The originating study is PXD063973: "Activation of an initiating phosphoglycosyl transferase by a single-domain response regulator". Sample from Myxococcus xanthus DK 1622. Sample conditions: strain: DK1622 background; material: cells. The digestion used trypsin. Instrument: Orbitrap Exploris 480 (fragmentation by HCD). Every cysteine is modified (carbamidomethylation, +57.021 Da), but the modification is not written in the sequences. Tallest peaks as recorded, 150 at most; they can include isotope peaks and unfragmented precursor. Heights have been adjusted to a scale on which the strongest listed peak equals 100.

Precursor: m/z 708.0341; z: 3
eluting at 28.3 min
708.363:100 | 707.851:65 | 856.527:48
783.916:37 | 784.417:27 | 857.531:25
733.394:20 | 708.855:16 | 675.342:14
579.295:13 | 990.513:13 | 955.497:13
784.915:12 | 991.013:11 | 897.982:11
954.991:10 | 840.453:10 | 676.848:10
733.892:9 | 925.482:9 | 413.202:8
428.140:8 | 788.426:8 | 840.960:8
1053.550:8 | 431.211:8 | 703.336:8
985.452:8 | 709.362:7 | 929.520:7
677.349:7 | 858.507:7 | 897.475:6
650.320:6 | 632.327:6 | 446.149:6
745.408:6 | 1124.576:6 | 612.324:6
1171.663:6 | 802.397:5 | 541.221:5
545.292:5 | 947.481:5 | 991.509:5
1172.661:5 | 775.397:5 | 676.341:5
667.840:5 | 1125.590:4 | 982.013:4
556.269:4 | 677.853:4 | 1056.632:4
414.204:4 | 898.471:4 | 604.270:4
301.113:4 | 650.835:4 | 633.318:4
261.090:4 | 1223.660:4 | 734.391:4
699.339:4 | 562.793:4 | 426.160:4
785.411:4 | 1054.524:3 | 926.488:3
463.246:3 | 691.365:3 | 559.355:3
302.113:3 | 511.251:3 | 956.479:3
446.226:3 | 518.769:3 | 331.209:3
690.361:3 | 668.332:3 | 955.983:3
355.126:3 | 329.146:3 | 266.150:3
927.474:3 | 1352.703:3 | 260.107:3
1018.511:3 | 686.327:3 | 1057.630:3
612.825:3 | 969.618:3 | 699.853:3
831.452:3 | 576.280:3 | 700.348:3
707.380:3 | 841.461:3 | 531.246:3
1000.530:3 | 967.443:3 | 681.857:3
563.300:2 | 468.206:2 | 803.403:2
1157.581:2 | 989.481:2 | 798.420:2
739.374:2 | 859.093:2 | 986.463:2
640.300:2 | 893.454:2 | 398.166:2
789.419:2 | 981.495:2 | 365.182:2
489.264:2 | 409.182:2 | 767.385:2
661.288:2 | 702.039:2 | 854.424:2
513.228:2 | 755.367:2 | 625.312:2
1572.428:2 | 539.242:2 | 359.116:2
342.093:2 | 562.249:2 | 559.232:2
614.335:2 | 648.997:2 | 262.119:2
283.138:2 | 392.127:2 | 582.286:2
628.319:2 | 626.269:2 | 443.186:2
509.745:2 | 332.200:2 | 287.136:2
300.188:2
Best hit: AAADNLTLEVAQHLGENTVR
Posterior probability: 99%
Modified residues: none | Chemical formula: C89H148N28O32 | Mass error: -0.5 ppm | Backbone bonds with an ion: 13 of 19 | Protein match: ATP synthase subunit beta (atpD, Q1CX36) | Termini: one end was not made by the enzyme | Order taken from the database: G15-R20
Peak labels:
mz,ion
675.342,y(6)
788.426,y(7)
925.482,y(8)
463.246,y(8)++
1053.550,y(9)
1124.576,y(10)
562.793,y(10)++
1223.660,y(11)
612.324,y(11)++
1352.703,y(12)
676.848,y(12)++
733.394,y(13)++
783.916,y(14)++
840.453,y(15)++
897.475,y(16)++
954.991,y(17)++
990.513,y(18)++
329.146,b(4)
443.186,b(5)
556.269,b(6)
667.840,b(13)++
518.769,y(9)-NH3++
668.332,y(12)-NH3++
775.397,y(14)-NH3++
831.452,y(15)-H2O++
982.013,y(18)-NH3++
426.160,b(5)-NH3
539.242,b(6)-NH3
640.300,b(7)-NH3
981.495,b(10)-NH3
702.039,parent-H2O+++
301.113,int ADN
563.300,y(10)++ 13C
612.825,y(11)++ 13C
676.341,y(6) 13C
677.349,y(12)++ 13C
677.853,y(12)++ 13C2
733.892,y(13)++ 13C
734.391,y(13)++ 13C2
784.417,y(14)++ 13C
784.915,y(14)++ 13C2
785.411,y(14)++ 13C3
840.960,y(15)++ 13C
841.461,y(15)++ 13C2
897.982,y(16)++ 13C
926.488,y(8) 13C
955.497,y(17)++ 13C
991.013,y(18)++ 13C
991.509,y(18)++ 13C2